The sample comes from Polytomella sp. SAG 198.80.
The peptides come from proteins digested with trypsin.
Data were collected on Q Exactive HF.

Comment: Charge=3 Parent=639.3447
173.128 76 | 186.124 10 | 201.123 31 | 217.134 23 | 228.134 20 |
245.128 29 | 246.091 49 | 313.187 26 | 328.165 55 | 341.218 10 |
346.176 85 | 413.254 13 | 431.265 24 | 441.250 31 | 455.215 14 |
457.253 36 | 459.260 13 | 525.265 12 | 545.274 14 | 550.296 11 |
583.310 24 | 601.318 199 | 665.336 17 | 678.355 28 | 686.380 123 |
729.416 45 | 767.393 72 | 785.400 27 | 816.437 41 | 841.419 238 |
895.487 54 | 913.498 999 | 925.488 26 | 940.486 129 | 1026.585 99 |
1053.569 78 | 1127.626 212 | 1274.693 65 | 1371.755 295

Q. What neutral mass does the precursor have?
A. Taking the proton mass 1.00728 off the m/z and then multiplying by 3 gives 1915.012 Da.

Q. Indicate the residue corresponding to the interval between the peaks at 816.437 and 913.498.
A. Measured gap 97.061 versus residue mass 97.053: a match to proline (P).

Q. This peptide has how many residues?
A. 17 residues.

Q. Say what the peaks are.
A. 601.318 y5, 729.416 y6, 816.437 y7, 913.498 y8, 457.253 y8++, 1026.585 y9, 1127.626 y10, 1274.693 y11, 1371.755 y12, 686.380 y12++, 201.123 b2, 545.274 b5, 583.310 y5-H2O, 895.487 y8-H2O, 173.128 a2, 217.134 int. PF-CO, 245.128 int. PF, 246.091 int. MN, 313.187 int. PSK, 328.165 int. PFT-H2O, 346.176 int. PFT, 455.215 int. PDLE, 459.260 int. PFTI, 525.265 int. PSKPD

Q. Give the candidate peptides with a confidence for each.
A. SLMNVPFTIPSKPDLEK
Confidence: 99%